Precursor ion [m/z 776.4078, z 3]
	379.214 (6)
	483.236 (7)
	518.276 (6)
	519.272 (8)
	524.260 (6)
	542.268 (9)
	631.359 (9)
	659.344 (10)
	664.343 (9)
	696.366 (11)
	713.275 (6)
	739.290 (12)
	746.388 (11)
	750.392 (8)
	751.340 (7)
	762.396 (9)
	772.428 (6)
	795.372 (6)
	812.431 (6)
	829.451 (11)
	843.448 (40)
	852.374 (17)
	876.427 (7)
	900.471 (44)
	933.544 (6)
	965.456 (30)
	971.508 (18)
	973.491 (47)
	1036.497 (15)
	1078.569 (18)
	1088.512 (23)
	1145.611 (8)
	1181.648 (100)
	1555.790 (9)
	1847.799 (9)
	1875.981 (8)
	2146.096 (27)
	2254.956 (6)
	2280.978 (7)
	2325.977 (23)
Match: ELMVSVLGPLSIDPNMLNTQR
Reliability: fairly confident
Calculated mass: 2326.2025 Da
Precursor mass error: -0.4 ppm
Matched intensity: 21%
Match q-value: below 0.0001
Matched peaks:
973.49 → y8
1088.51 → y9
829.45 → b8
659.34 → b6
762.40 → y6
542.27 → b5-H2O
631.36 → y5
1555.79 → y14
772.43 → b7

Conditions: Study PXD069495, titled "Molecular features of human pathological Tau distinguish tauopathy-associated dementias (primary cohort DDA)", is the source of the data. The sample was obtained from Homo sapiens. Conditions of this sample: material: cerebral cortex; clinical group: Alzheimer disease; extract: sarkosyl-insoluble fraction. Digest: trypsin. The peptides were measured on timsTOF Pro.